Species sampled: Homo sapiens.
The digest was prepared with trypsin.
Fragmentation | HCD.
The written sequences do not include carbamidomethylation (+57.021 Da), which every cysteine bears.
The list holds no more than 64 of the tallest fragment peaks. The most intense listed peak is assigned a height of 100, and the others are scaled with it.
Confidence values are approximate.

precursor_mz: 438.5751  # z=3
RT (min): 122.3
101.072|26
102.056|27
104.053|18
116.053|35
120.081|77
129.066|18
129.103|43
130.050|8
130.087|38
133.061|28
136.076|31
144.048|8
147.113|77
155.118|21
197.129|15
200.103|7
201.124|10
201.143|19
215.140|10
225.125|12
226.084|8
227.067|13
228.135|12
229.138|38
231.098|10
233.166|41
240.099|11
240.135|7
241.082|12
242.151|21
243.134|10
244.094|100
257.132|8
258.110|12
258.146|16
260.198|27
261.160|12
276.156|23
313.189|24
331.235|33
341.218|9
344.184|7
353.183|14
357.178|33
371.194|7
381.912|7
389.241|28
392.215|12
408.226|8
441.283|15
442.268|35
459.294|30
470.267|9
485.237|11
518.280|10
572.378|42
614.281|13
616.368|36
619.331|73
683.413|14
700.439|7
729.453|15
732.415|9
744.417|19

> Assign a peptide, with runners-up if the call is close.
DQLQEQLQALK
Match confidence: near certain, 99%

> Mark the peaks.
mz,ion
101.072,imm. Q
102.056,imm. E
129.103,y1-H2O
130.087,y1-NH3
147.113,y1
226.084,b2-H2O
227.067,b2-NH3
244.094,b2
260.198,y2
313.189,internal-LQA
331.235,y3
353.183,internal-LQE-H2O
357.178,b3
371.194,internal-LQE
441.283,y4-H2O
442.268,y4-NH3
459.294,y4
470.267,y8-H2O++
485.237,b4
572.378,y5
614.281,b5
683.413,y6-NH3
700.439,y6

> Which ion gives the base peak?
Peak m/z 244.094 -> b2: the first 2 residues (DQ), charge 1+.

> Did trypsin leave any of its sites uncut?
The peptide contains none.

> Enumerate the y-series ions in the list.
y1, y2, y3, y4, y5 and y6.

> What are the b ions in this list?
b2, b3, b4 and b5.